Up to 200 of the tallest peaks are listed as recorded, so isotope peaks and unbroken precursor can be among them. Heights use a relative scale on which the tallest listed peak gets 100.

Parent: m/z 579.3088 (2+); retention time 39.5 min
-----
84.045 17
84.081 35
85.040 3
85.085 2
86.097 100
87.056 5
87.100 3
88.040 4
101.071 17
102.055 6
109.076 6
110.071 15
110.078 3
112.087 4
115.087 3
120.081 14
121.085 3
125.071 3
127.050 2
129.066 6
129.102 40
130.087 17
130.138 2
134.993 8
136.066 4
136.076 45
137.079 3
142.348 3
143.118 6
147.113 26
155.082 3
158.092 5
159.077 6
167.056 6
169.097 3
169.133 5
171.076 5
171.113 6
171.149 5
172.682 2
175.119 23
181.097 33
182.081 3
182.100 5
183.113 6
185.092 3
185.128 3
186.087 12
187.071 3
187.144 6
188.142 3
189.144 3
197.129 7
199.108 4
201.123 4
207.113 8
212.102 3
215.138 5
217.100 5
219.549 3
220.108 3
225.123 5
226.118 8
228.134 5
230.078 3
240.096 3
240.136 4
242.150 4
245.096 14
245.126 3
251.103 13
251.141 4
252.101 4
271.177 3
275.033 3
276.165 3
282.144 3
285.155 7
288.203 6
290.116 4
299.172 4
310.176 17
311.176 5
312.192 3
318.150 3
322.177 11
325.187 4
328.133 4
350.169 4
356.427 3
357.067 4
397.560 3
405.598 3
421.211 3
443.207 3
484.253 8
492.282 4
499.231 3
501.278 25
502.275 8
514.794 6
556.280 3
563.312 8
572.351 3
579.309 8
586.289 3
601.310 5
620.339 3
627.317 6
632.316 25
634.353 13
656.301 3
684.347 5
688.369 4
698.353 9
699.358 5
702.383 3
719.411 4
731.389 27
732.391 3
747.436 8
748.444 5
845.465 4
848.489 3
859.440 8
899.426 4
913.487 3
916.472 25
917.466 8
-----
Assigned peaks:
ion	m/z
y1	175.119
y2	276.165
y4	501.278
y5	632.316
y6	731.389
y7	859.440
y8	916.472
b2	129.066
b3	242.150
b4	299.172
y1-NH3	158.092
y4-NH3	484.253
y8-NH3	899.426
a2	101.071
a4	271.177
prec++	579.309
internal-GIG	228.134
internal-GQV	285.155
Q-NH3 immonium	84.045
L/I immonium	86.097
R-NH3 immonium	112.087
L/I immonium isotope	87.100
y6 isotope	732.391
Proposed sequence: AGIGQVMPQTR
Probability correct: 0.99
Next best: none in contention
Mods: none; Precursor mass error: +0.7 ppm; Matched intensity: 33%; Backbone bonds with an ion: 8 of 10; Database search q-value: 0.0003; Precursor neutral mass: 1156.603 Da; Residues the ladder does not order: A1-G2, P8-Q9

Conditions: Proteolysis: trypsin. Measured on Q Exactive (HCD).